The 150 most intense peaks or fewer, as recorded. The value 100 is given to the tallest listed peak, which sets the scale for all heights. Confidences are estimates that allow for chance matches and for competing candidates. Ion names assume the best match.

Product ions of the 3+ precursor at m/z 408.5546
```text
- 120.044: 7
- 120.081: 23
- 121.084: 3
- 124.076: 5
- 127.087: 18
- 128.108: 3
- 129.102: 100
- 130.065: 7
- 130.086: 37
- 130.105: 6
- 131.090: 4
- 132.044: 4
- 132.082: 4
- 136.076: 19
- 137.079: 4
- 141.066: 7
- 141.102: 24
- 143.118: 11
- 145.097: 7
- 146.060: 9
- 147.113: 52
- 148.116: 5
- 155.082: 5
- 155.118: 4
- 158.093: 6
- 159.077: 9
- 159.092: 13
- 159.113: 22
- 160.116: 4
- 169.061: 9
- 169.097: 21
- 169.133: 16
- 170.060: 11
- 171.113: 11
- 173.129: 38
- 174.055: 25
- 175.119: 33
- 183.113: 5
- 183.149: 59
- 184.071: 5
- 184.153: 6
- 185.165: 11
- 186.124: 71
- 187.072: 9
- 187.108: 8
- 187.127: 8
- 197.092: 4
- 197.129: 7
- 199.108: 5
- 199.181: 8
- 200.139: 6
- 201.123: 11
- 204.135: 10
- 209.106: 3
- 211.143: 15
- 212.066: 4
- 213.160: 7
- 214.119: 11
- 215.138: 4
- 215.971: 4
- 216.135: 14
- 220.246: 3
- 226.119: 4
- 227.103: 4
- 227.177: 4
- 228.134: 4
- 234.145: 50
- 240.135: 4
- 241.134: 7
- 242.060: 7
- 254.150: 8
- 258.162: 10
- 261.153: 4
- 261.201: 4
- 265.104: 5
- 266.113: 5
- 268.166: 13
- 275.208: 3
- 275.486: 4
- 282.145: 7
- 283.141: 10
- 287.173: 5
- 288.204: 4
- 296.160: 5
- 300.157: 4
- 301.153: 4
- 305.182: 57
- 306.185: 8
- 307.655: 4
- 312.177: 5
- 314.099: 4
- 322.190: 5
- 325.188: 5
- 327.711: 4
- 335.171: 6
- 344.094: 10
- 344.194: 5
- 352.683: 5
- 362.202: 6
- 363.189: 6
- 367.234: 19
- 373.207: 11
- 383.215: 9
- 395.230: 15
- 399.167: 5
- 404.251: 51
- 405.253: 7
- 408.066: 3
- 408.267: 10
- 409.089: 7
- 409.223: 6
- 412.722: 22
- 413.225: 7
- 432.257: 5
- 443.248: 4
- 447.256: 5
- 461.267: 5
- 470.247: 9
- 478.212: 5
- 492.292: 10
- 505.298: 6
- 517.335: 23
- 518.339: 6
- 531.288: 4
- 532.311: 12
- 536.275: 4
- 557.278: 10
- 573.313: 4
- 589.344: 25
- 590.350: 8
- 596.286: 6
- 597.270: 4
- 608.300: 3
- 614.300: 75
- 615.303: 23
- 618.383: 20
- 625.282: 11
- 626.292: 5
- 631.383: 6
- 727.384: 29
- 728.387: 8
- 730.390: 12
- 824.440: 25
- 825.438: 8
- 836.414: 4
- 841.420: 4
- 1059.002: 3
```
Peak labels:
- y1, 175.119
- y2, 312.177
- y3, 383.215
- y4, 470.247
- y5, 557.278
- y6, 614.300
- y6++, 307.655
- y7, 727.384
- y8, 824.440
- y8++, 412.722
- b2, 214.119
- b3, 301.153
- y1-NH3, 158.093
- y6-H2O, 596.286
- y6-NH3, 597.270
- b2-NH3, 197.092
- b3-H2O, 283.141
- a2, 186.124
- PLG internal, 268.166
- VPLG internal, 367.234
- a2 13C, 187.127
- y8++ 13C, 413.225
- y6 13C, 615.303
- y7 13C, 728.387
- y8 13C, 825.438
Matches:
1. NVSVPLGSSAHR (confident, 99%)
PTMs: none; Molecular formula: C51H86N18O17; Calculated monoisotopic mass: 1222.6418 Da; Precursor mass error: +0.1 ppm; Explained intensity: 24%; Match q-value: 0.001; Observed mass: 1222.642 Da

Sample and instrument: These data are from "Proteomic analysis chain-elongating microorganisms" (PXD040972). The proteins had been digested by trypsin. Spectra were acquired by HCD fragmentation; the instrument was Q Exactive.